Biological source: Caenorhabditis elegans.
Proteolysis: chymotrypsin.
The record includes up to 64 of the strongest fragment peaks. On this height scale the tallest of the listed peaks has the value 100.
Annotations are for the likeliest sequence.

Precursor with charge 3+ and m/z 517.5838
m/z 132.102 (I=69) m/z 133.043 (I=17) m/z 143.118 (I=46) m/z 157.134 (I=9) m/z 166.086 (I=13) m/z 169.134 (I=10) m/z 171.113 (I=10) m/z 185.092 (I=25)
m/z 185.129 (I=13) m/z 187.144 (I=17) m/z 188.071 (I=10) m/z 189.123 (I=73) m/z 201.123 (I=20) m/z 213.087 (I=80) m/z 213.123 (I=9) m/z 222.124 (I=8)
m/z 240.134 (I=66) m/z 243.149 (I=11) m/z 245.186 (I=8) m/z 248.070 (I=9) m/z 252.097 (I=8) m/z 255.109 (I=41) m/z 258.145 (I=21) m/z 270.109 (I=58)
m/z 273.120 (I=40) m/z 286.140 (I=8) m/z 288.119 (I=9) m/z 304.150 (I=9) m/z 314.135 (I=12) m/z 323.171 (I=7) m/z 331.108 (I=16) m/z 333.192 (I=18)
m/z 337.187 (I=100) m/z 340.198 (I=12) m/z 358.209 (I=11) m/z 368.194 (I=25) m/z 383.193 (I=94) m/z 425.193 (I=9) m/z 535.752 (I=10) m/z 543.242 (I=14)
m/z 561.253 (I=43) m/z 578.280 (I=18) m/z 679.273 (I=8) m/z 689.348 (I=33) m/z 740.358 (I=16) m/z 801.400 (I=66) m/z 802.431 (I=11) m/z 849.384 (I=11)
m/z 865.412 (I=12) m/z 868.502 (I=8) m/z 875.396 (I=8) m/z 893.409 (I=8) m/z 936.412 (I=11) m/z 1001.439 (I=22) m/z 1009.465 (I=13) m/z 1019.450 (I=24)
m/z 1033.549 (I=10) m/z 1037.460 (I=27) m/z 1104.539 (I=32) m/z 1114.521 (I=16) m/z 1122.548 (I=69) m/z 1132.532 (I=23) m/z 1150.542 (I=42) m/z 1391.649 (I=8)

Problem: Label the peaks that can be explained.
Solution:
132.10  y1 +L
189.12  y2 +G
304.15  y3 +D
258.15  b2 +KE
561.25  b5 +TSD
689.35  b6 +K
849.38  b7 +C(+57.02)
425.19  b7 2+
936.41  b8 +S
1037.46  b9 +T
1150.54  b10 +L
171.11  y2-H2O
286.14  y3-H2O
383.19  y4-H2O
240.13  b2-H2O
543.24  b5-H2O
1019.45  b9-H2O
1132.53  b10-H2O
1009.47  a9
1122.55  a10
270.11  int(PDG)
133.04  imm. C(cam)

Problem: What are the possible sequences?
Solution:
  KETSDKC(+57.02)STLPDGL 99%

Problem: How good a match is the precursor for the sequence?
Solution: Calculated m/z: 517.5837; error: +0.1 ppm.

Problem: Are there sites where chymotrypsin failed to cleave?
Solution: The peptide contains none.

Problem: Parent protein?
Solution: Ribosomal L1 domain-containing protein (CELE_F53F4.11, Q20720), residues 439 to 452.